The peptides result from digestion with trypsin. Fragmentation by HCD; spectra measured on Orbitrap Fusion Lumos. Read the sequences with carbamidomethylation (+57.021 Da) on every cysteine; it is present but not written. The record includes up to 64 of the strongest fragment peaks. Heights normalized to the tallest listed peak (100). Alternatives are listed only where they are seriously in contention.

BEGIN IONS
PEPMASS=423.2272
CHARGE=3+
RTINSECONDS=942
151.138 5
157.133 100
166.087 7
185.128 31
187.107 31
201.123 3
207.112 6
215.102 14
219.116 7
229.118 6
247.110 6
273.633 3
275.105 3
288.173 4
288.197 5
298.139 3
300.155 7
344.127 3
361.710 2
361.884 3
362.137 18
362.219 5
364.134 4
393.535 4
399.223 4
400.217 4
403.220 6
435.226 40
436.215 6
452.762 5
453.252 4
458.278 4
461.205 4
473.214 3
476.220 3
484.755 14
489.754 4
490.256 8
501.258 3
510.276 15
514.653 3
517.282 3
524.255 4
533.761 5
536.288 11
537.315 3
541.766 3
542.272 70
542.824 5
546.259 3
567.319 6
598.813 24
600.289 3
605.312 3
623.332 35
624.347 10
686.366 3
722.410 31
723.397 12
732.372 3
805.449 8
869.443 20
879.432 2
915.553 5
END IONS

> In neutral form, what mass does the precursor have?
It is 1266.660 Da, since (m/z − 1.00728) × 3 gives that value.

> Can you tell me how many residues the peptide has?
Length: 11 residues.

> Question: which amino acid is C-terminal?
Residue: lysine (K).

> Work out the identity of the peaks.
151.138 → y1
157.133 → a2
185.128 → b2
187.107 → int. VS
201.123 → int. LD-CO
215.102 → int. DV
219.116 → int. VM(ox)-CO
229.118 → int. LD
247.110 → int. VM(ox)
288.197 → y2
300.155 → b3
361.710 → y6++
362.137 → int. DVM(ox)
399.223 → b4
435.226 → y7++
452.762 → y8-CH4SO++
461.205 → int. DVM(ox)V
473.214 → int. STFH
484.755 → y8++
510.276 → y9-CH4SO++
533.761 → y9-NH3++
542.272 → y9++
546.259 → b5
598.813 → y10++
722.410 → y6
805.449 → y7-CH4SO
869.443 → y7

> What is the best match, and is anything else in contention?
ALDVM(ox)VSTFHK(+4) (99%)